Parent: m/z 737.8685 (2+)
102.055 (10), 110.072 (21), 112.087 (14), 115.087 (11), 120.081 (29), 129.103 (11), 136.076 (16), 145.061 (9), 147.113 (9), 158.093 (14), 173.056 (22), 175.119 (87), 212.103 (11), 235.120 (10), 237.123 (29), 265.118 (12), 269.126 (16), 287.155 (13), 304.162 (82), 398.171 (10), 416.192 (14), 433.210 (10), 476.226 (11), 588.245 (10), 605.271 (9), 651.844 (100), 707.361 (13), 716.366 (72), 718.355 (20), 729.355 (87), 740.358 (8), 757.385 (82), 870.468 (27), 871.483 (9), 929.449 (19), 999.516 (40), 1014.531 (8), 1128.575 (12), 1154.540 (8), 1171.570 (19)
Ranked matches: {"(carb)-EFRELPNIEER": "99%"}
Calculated mass: 1473.7212 Da; Precursor error: +0.8 ppm; Intensity explained: 72%; Protein: Collagen alpha-3(VI) chain (COL6A3, P12111); Location: 1598-1608; Species: Homo sapiens; Order taken from the database: F2-R3, P6-N7
Interpreted peaks: 651.844: y10++; 175.119: y1; 729.355: p-NH3++; 304.162: y2; 757.385: y6; 999.516: y8; 120.081: imm. F; 870.468: y7; 173.056: b1; 718.355: b5; 929.449: b7; 1171.570: b9; 158.093: y1-NH3; 112.087: imm. R-NH3; 476.226: b3; 212.103: internal-PN; 102.055: imm. E; 433.210: y3; 588.245: b4-NH3; 145.061: a1; 605.271: b4; 740.358: y6-NH3; 1154.540: b9-NH3

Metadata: Sample: Homo sapiens. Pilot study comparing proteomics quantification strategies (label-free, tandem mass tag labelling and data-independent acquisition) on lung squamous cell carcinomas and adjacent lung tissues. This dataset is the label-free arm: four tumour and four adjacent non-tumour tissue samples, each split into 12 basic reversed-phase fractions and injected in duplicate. Conditions of this sample: material: lung tissue; clinical group: adjacent non-tumor lung; method: label-free LC-MS/MS, Q Exactive, basic reversed-phase fractionation; fraction: bRPLC fraction 04. Protease used: trypsin. Fragmentation technique: HCD.